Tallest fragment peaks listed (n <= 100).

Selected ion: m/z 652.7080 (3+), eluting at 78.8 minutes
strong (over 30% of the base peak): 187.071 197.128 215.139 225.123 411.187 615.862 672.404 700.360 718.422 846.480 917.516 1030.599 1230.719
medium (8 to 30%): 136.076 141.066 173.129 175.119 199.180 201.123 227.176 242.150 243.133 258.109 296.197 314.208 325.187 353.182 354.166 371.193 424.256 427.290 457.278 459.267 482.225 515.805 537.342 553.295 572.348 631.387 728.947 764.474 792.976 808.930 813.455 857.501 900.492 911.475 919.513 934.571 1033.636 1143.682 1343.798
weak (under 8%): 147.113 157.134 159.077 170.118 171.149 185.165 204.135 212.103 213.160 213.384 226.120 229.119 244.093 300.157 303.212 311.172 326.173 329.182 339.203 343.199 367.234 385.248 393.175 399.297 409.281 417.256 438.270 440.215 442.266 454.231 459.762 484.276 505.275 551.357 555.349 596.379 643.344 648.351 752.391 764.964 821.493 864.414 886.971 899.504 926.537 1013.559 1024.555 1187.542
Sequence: ELEGAIISLIAQSTLNKR
Confidence: 0.99
Mods: none
Formula: C85H150N24O28
Calculated monoisotopic mass: 1955.1051 Da
Bond coverage: 15 of 17
Precursor neutral mass: 1955.102 Da
Fragment ions: internal EG-CO 159.077 | internal IS-CO 173.129 | y(1) 175.119 | internal EG 187.071 | internal II-CO 199.180 | internal IS 201.123 | a(2) 215.139 | b(2)-H2O 225.123 | internal II 227.176 | internal GAI 242.150 | b(2) 243.133 | internal EGA 258.109 | internal IIS-H2O 296.197 | internal LEG 300.157 | y(2) 303.212 | internal TLN-H2O 311.172 | internal IIS 314.208 | internal TLN 329.182 | b(3)-H2O 354.166 | internal LEGA 371.193 | internal AIIS 385.248 | b(4)-H2O 411.187 | y(3) 417.256 | internal IISL 427.290 | internal TLNK 457.278 | y(8)^2+ 459.267 | b(5)-H2O 482.225 | y(9)^2+ 515.805 | y(10)^2+ 572.348 | y(11)^2+ 615.862 | y(5) 631.387 | y(12)^2+ 672.404 | y(6) 718.422 | y(13)^2+ 728.947 | y(14)^2+ 764.474 | y(15)^2+ 792.976 | y(7) 846.480 | y(16)^2+ 857.501 | y(8)-H2O 899.504 | y(8)-NH3 900.492 | y(8) 917.516 | y(9) 1030.599 | y(10) 1143.682 | y(11) 1230.719 | y(12) 1343.798

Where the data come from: Organism: Maribacter sp. MAR_2009_72. The sample: strain: MAR_2009_72 (DSM 29384); material: cells; medium: HaHa_100V with 0.3 g/L casamino acids; treatment: galactose; dose: 2 g/L; time: harvest at OD600 0.25. enzyme=trypsin. Measured on Q Exactive HF (HCD).